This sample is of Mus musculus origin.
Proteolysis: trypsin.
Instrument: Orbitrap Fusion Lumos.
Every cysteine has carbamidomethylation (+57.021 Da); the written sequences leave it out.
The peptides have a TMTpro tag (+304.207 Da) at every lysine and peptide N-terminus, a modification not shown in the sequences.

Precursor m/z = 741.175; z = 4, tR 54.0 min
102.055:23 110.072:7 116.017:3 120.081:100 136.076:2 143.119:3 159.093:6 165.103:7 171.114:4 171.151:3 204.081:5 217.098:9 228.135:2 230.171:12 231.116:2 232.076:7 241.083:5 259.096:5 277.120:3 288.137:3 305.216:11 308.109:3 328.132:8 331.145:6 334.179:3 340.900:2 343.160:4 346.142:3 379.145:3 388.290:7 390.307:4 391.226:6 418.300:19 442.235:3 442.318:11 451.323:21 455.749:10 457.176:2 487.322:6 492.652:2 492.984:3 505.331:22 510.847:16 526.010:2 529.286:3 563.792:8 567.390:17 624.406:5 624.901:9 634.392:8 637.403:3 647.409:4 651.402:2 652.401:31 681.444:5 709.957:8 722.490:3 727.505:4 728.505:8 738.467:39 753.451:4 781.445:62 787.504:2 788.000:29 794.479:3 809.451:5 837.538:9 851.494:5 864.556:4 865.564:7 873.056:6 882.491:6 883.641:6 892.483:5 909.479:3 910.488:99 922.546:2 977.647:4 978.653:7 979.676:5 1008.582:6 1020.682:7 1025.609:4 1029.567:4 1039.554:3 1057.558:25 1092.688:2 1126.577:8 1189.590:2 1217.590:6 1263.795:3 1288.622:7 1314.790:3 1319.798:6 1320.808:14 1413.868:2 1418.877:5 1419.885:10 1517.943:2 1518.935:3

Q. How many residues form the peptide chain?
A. Residue count: 18.

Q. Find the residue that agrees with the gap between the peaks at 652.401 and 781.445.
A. gap=129.044; residue=glutamate (E); residue mass=129.043

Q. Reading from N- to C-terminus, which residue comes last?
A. The residue is lysine (K).

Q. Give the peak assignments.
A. 451.323 (y1 +K); 442.318 (y2++ +K); 1020.682 (y3 +H); 510.847 (y3++); 340.900 (y3+++); 567.390 (y4++ +I); 624.901 (y5++ +D); 681.444 (y6++ +L); 709.957 (y7++ +G); 738.467 (y8++ +G); 492.652 (y8+++); 788.000 (y9++ +V); 837.538 (y10++ +V); 873.056 (y11++ +A); 418.300 (b1 +I); 505.331 (b2 +S); 652.401 (b3 +F); 781.445 (b4 +E); 910.488 (b5 +E); 1057.558 (b6 +F); 1217.590 (b7 +C); 1288.622 (b8 +A); 487.322 (b2-H2O); 634.392 (b3-H2O); 892.483 (b5-H2O); 1039.554 (b6-H2O); 390.307 (a1); 624.406 (a3); 753.451 (a4); 882.491 (a5); 1029.567 (a6); 1189.590 (a7); 143.119 (int. AV-CO); 171.114 (int. AV); 204.081 (int. CA-CO); 228.135 (int. GGL); 232.076 (int. CA); 277.120 (int. FE); 308.109 (int. FC); 331.145 (int. CAV); 379.145 (int. FCA); 102.055 (imm E); 110.072 (imm H); 120.081 (imm F); 305.216 (cleaved tag); 492.984 (y8+++ M+1)

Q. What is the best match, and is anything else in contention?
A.
* ISFEEFCAVVGGLDIHKK, 0.99

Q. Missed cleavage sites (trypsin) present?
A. The enzyme failed to cut after K17, giving a count of 1.

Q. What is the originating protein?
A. Calcineurin subunit B type 1 (Ppp3r1, Q63810), residues 148 to 165.

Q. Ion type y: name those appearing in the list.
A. y1, y2, y3, y4, y5, y6, y7, y8, y9, y10 and y11.